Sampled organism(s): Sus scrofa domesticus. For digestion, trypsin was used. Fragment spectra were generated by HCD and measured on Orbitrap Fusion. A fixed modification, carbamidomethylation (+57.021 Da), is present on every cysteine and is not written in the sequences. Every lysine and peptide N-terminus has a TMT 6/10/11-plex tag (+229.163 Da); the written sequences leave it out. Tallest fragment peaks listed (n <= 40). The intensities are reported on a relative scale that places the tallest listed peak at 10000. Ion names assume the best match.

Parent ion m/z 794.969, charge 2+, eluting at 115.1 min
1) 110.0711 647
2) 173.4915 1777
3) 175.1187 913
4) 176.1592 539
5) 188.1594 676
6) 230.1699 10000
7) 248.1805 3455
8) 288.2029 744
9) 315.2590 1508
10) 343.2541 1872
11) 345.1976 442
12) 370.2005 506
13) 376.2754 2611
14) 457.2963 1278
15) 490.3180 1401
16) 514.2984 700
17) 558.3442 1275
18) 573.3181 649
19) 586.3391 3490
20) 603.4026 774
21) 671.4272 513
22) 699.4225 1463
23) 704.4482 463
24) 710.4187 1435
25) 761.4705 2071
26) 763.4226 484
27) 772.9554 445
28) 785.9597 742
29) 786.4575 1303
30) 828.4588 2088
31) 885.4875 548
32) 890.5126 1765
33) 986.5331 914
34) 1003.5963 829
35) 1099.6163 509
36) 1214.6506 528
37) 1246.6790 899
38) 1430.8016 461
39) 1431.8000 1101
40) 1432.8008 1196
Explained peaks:
y1: 376.2754
y2: 490.3180
y3: 603.4026
y4: 704.4482
y5: 761.4705
y6: 890.5126
y7: 1003.5963
y9: 1246.6790
b1: 343.2541
b2: 457.2963
b3: 586.3391
b4: 699.4225
b5: 828.4588
b6: 885.4875
b7: 986.5331
b8: 1099.6163
a1: 315.2590
a3: 558.3442
a4: 671.4272
precursor-H2O++: 785.9597
precursor-NH3++: 786.4575
cleaved tag: 230.1699
Best candidate: LNEIEGTLNK (prob. 0.99)
Elemental formula: C64[13C]8H123N15[15N]2O22; Matched intensity: 70%; Cleavages seen: 9 of 9; From protein: Laminin subunit gamma-1 (LAMC1, A0A8D0REQ7); Location: 1534-1543; Protein's organism: Sus scrofa; Measured neutral mass: 1587.923 Da